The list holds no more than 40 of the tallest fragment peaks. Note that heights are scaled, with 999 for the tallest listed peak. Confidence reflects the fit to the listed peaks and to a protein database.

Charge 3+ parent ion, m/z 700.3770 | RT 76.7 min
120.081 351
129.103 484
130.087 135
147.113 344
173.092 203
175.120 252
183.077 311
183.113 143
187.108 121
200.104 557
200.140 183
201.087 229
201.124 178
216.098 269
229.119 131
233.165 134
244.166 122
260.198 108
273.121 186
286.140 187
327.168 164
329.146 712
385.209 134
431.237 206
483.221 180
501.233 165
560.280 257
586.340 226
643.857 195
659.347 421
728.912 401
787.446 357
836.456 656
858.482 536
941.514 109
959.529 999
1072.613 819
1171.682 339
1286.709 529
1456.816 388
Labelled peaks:
y9+: 959.529
y10+: 1072.613
b3+: 329.146
y16++: 836.456
b2+: 200.104
y8+: 858.482
y12+: 1286.709
y6+: 659.347
y14++: 728.912
y14+: 1456.816
y7+: 787.446
y11+: 1171.682
b2-NH3+: 183.077
internal SQ: 216.098
y5+: 560.280
y1+: 175.120
y11++: 586.340
y4+: 431.237
internal TA: 173.092
y12++: 643.857
internal GLD: 286.140
internal SQG: 273.121
internal AK: 200.140
internal Q[Deamidated]V-CO: 201.124
internal GLDV: 385.209
internal Q[Deamidated]V: 229.119
internal VS: 187.108
y9-H2O+: 941.514
Proposed peptides:
  AQQ[Deamidated]VSQGLDVLTAKVENAAR: strong
  AQ[Deamidated]QVSQGLDVLTAKVENAAR: very weak
Positional isomers that this scan does not fully resolve.
PTMs: deamidation on Q3; Calculated mass: 2098.1018 Da; Share of listed intensity explained: 79%; Bond coverage: 14 of 19; Protein: Vinculin (VCL, P18206); Location: 353-372; Taxon: Homo sapiens; Measured neutral mass: 2098.109 Da

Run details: Source organism: Homo sapiens. The sample: clinical group: histologically normal; time: fetal; material: heart; extract: basic reversed-phase peptide fractionation; method: basic reversed-phase fractionation, LTQ Orbitrap Elite; fraction: 05. Protein cleavage by trypsin. Acquired with HCD fragmentation.